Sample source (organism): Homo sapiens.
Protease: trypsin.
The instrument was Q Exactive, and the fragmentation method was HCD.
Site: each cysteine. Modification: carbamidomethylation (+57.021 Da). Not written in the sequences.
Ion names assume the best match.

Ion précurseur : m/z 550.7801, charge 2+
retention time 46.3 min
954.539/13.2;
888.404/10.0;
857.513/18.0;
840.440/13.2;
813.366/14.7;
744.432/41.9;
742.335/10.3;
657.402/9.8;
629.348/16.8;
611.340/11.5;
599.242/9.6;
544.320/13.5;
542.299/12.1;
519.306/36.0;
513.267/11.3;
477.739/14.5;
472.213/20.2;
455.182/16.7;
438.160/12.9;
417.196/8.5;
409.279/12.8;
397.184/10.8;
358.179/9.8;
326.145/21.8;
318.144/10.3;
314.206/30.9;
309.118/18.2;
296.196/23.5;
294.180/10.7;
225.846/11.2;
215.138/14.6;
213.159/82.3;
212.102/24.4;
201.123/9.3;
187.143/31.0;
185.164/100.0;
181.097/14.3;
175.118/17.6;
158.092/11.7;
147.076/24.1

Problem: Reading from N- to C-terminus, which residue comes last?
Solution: Glycine, i.e. G.

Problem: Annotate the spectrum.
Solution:
147.08  y2 +AG
472.21  y5 +PNN
888.40  y9
213.16  b2 +IV
314.21  b3 +T
629.35  b6 +ISD
840.44  b8 +PN
455.18  y5-17
296.20  b3-18
409.28  b4-18
611.34  b6-18
185.16  a2
187.14  internal TI-28
201.12  internal VT
212.10  internal PN
215.14  internal TI
326.15  internal PNN
397.18  internal PNNA
417.20  internal TISD

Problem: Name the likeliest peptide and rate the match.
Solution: IVTISDPNNAG (99%)

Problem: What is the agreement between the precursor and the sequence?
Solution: The error is -4.8 ppm, given a calculated m/z of 550.7828.

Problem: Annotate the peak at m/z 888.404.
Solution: What appears at m/z 888.404 is y9, namely the last 9 residues (TISDPNNAG), charge 1+.